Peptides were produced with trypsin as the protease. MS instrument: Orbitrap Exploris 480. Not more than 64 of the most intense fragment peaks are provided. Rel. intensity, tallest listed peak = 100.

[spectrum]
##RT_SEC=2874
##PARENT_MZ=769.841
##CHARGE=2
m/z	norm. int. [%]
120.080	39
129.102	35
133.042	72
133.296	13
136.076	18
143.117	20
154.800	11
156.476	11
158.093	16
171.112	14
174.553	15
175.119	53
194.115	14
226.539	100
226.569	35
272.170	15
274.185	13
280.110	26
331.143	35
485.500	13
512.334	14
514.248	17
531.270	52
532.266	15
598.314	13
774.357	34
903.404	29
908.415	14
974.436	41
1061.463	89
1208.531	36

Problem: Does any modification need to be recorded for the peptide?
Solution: Yes. Modification list: carbamidomethylation on C3 and carbamidomethylation on C12.

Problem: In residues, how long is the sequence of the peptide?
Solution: Residues: 13.

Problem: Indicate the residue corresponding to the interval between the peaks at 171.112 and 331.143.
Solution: Gap 160.031: cysteine (C) with carbamidomethylation, residue mass 160.031.

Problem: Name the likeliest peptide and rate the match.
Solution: GLC(cam)FSAENEPVC(cam)R
Estimated confidence: 99%
Next best: none close

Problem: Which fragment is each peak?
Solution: 1061.463: y9+, 133.042: Imm-C(cam), 175.119: y1+, 531.270: y4+, 974.436: y8+, 120.080: Imm-F, 1208.531: y10+, 331.143: b3+, 774.357: y6+, 903.404: y7+, 143.117: a2+, 514.248: y4-NH3+, 158.093: y1-NH3+, 171.112: b2+